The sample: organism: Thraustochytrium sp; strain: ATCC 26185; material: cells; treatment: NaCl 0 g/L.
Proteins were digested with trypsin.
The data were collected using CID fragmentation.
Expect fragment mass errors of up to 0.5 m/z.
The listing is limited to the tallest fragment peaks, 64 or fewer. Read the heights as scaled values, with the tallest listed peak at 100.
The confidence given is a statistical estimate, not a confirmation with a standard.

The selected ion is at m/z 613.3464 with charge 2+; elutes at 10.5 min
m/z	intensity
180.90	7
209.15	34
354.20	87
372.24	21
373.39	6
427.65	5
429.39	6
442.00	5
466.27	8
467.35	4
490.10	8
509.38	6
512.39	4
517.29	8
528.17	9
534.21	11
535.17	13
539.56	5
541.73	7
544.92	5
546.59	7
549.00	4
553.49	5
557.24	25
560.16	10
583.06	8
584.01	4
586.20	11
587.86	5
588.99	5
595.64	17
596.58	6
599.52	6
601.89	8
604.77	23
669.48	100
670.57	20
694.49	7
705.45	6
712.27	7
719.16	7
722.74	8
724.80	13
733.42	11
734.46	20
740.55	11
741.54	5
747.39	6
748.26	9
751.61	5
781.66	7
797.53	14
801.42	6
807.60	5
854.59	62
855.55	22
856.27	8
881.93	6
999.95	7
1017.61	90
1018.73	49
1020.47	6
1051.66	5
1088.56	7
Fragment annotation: y7 = 669.48 | y8 +K = 797.53 | y9 +G = 854.59 | y10 +Y = 1017.61 | y10 2+ = 509.38 | y11 +A = 1088.56 | y11 2+ = 544.92 | b2 +HA = 209.15 | b3 +Y = 372.24 | b5 +GK = 557.24 | b11 = 1051.66 | b3-H2O = 354.20 | b3 M+1 = 373.39 | y7 M+1 = 670.57 | y9 M+1 = 855.55 | y10 M+1 = 1018.73
Peptide matches:
* HAYGKPAGVVAR, 99%
Modified residues: none
Formula: C55H88N18O14
Share of listed intensity explained: 59%
Backbone bonds with an ion: 6 of 11
Neutral mass: 1224.678 Da